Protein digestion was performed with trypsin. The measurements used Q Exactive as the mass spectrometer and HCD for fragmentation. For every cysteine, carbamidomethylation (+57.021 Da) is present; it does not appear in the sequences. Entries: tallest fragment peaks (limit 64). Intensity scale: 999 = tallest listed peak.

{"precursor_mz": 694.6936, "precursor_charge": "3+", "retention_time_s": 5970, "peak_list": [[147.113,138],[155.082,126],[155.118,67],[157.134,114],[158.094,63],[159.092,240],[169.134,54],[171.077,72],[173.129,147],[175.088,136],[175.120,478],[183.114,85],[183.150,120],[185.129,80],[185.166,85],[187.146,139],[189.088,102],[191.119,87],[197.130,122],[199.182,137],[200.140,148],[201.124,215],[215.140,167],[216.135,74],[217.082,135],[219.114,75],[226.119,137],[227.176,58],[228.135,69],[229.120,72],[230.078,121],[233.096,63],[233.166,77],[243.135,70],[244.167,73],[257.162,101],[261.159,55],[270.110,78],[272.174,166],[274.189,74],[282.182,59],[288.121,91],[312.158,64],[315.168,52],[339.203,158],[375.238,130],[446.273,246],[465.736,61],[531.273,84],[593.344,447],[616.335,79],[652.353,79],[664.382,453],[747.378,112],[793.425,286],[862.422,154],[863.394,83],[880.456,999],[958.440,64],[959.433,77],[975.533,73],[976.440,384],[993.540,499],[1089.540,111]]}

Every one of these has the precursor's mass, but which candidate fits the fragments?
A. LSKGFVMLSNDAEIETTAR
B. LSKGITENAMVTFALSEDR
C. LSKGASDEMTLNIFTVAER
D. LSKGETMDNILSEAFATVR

D
Matching b and y ions: 2 for A, 2 for B, 2 for C and 14 for D.

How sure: 99%
Labelled peaks: 158.094 y1-NH3, 173.129 a2, 175.120 y1, 183.114 b2-H2O, 189.088 internal SE-CO, 191.119 internal AF-CO, 199.182 internal IL-CO, 200.140 internal NI-CO, 201.124 b2, 216.135 internal SK, 217.082 internal SE, 219.114 internal AF, 227.176 internal IL, 228.135 internal NI, 230.078 internal DN, 233.096 internal TM, 257.162 y2-NH3, 270.110 internal GET-H2O, 274.189 y2, 288.121 internal GET, 315.168 internal KGE, 375.238 y3, 446.273 y4, 593.344 y5, 616.335 b6, 664.382 y6, 747.378 b7, 793.425 y7, 880.456 y8, 958.440 b9-H2O, 975.533 y9-H2O, 976.440 b9, 993.540 y9, 1089.540 b10